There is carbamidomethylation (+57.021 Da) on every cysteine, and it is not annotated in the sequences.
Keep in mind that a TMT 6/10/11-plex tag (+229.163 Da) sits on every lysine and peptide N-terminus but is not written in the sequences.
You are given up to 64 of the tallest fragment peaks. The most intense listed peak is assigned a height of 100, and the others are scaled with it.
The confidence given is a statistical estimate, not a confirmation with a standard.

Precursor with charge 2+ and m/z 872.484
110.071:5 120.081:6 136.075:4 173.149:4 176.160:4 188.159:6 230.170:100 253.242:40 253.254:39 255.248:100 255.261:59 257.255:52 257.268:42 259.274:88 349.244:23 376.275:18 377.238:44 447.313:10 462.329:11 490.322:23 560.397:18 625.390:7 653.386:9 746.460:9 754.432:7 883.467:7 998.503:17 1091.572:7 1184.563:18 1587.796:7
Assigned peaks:
* 120.08 = imm F
* 136.08 = imm Y
* 230.17 = whole tag
* 349.24 = a1
* 376.28 = y1
* 377.24 = b1
* 447.31 = y2
* 462.33 = a2
* 490.32 = b2
* 560.40 = y3
* 625.39 = a3
* 653.39 = b3
* 746.46 = y5
* 754.43 = b4
* 883.47 = b5
* 998.50 = b6
* 1091.57 = y8
* 1184.56 = b8
Peptide: FLYTEDADLAK
Probability correct: 99%
Next best: nothing close
Mods: only the fixed ones
Elemental formula: C75[13C]8H128N14[15N]2O24
Calculated mass: 1742.9496 Da
Intensity explained: 43%
Bond coverage: 9 of 10
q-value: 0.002
Cleavage: one end was not made by the enzyme

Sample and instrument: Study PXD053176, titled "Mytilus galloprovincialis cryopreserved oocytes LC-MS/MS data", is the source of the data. Source organism: Mytilus galloprovincialis. The peptides come from proteins digested with trypsin. Mass spectrometer: LTQ Orbitrap Elite.